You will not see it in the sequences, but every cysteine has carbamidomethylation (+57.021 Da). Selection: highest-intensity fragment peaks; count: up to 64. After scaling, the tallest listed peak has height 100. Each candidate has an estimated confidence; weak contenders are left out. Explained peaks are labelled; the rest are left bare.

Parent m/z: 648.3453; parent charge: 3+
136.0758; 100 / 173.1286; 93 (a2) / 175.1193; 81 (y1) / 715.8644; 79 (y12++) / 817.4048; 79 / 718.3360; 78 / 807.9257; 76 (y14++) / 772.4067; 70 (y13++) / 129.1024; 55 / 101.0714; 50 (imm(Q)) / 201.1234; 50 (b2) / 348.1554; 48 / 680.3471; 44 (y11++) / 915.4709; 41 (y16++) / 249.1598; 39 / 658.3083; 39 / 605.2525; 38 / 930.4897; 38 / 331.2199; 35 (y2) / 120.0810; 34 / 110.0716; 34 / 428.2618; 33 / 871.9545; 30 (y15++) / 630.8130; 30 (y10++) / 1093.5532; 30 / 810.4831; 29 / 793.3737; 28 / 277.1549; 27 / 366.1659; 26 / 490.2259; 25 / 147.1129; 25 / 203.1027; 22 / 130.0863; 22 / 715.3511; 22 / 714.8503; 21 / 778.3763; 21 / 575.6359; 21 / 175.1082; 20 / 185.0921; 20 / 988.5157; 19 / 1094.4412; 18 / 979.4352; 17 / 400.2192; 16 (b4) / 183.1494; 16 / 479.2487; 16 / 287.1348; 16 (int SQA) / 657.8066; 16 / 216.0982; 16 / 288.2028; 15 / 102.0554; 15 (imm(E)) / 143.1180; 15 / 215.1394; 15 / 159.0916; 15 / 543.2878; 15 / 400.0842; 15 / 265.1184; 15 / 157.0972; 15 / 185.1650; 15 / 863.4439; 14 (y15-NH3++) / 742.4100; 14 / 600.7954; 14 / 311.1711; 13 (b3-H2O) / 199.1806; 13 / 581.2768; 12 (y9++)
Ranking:
  LSQALAVVSQEELEDRR: 99%
Chemical formula: C81H139N25O30
Precursor mass error: +1.1 ppm
Protein match: Tumor necrosis factor alpha-induced protein 2 (Tnfaip2, Q61333)
Taxon: Mus musculus
Neutral mass: 1942.014 Da
Another precursor seems to contribute: TTYLVLDEADR (2+), giving b2 = 203.10 | b3 = 366.17 | b4 = 479.25 | y4 = 490.23 | y5 = 605.25 | y6 = 718.34 | y7 = 817.40 | y8 = 930.49 | y9 = 1093.55

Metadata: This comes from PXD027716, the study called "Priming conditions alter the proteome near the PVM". Source organism: Mus musculus. Experimental condition: strain: T. gondii ME49 expressing GFP and luciferase; material: bone marrow-derived dendritic cells; treatment: Toxoplasma gondii infection; time: 2 h post-infection. The proteins underwent trypsin digestion. Fragmentation: HCD; instrument: Q Exactive HF.